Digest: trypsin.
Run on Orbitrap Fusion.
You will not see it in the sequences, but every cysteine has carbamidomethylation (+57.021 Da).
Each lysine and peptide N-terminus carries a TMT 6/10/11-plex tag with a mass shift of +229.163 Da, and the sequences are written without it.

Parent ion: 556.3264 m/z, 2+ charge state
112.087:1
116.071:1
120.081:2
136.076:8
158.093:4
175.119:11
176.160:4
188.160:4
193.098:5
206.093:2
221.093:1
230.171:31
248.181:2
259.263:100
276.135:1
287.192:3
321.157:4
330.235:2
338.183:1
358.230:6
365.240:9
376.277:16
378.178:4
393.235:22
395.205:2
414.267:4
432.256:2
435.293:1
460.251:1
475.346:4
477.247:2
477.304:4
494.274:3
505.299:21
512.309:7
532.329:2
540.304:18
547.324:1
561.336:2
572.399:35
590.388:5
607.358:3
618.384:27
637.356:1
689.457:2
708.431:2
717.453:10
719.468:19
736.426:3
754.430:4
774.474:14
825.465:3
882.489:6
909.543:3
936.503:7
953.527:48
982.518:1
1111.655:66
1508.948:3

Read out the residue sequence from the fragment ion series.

Taking the precursor at m/z 556.3264 with its charge of 2+, we get a neutral mass of 1110.638 Da.

With water plus a proton (19.018) as the starting point, the y ladder from the C-terminus reads:
y1 175.119: +156.101 = R
y2 338.183: +163.064 = Y
y3 395.205: +57.022 = G
y4 494.274: +99.069 = V
y5 607.358: +113.084 = L/I
y6 754.430: +147.072 = F
y7 825.465: +71.035 = A
Last y ion to MH+: 286.18 = G with the terminal +229.16

Starting from a proton (1.007), the b series reads from the N-terminus:
b1 287.192: +286.185 = G with the terminal +229.16
b2 358.230: +71.038 = A
b3 505.299: +147.069 = F
b4 618.384: +113.085 = L/I
b5 717.453: +99.069 = V
b6 774.474: +57.021 = G
Subtracting water and the last b ion from MH+: 319.16 = a gap, perhaps R + Y

Spectrum assigned to GAFLVGYR (calc. 1110.639 Da). These steps cannot tell L from I.

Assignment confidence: almost certain, 99%
What each peak is:
precursor	1111.66
whole tag	230.17
b4	618.38
b3	505.30
b6	774.47
y1	175.12
b5	717.45
imm. Y	136.08
b2	358.23
a4	590.39
y6	754.43
y1-NH3	158.09
y3-NH3	378.18
a3	477.30
y2-NH3	321.16
y7	825.47
y4	494.27
y5	607.36
b1	287.19
y3	395.21
a2	330.24
y4-NH3	477.25
imm. F	120.08
a5	689.46
precursor-H2O(2+)	547.32
y2	338.18
imm. R-NH3	112.09